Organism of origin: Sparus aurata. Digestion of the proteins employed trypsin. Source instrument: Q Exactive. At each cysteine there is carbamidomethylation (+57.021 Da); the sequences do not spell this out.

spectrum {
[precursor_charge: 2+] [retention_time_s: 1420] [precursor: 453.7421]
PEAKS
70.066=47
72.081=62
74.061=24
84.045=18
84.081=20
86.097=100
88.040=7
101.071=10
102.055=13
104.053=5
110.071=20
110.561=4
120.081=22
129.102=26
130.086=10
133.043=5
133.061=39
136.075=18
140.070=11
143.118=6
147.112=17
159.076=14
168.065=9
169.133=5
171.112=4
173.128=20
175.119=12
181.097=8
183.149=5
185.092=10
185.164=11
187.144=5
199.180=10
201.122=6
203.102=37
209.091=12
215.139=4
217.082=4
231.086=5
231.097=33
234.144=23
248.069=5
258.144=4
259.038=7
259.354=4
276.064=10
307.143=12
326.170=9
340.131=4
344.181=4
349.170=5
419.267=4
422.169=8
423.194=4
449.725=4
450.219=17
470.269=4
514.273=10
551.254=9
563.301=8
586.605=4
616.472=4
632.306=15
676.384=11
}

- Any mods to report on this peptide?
  No modifications to list.

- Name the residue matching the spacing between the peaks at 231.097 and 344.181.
  The match is leucine or isoleucine (L/I): gap 113.084, residue mass 113.084.

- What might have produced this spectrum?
  * TEIITDSK (0.99)

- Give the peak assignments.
  147.112,y1
234.144,y2
349.170,y3
450.219,y4
563.301,y5
676.384,y6
231.097,b2
344.181,b3
129.102,y1-H2O
130.086,y1-NH3
326.170,b3-H2O
74.061,a1
203.102,a2
84.045,imm E-H2O
84.081,imm K-NH3
86.097,imm L/I
88.040,imm D
102.055,imm E